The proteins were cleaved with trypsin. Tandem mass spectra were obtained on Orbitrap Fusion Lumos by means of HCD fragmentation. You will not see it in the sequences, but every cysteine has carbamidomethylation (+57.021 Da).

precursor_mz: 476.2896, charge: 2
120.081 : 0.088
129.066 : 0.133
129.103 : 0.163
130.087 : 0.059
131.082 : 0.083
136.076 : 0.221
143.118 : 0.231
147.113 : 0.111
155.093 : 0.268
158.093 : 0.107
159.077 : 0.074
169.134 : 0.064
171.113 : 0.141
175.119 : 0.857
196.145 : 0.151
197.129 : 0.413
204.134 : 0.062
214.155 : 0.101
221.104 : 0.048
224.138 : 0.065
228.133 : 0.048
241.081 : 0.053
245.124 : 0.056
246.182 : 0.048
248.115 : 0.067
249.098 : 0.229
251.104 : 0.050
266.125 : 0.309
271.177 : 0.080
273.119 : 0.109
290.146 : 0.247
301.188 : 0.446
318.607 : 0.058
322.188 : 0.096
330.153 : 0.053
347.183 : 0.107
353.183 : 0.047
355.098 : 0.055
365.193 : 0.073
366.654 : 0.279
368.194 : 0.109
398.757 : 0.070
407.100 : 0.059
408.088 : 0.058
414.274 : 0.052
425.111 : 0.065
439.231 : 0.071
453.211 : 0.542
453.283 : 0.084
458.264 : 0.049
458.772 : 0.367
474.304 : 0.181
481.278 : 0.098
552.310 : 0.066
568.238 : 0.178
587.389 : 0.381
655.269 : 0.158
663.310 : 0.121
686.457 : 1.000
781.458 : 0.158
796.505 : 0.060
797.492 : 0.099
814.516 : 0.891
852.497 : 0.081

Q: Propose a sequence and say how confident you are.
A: HQVISVLR (0.99)

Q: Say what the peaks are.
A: 158.093 is y1-NH3, 175.119 is y1, 228.133 is QV internal, 248.115 is b2-H2O, 249.098 is b2-NH3, 266.125 is b2, 271.177 is y2-NH3, 347.183 is b3-H2O, 365.193 is b3, 398.757 is y7-H2O++, 474.304 is y4, 587.389 is y5, 686.457 is y6, 796.505 is y7-H2O, 797.492 is y7-NH3, 814.516 is y7

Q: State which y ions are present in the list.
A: y1, y4, y5, y6 and y7.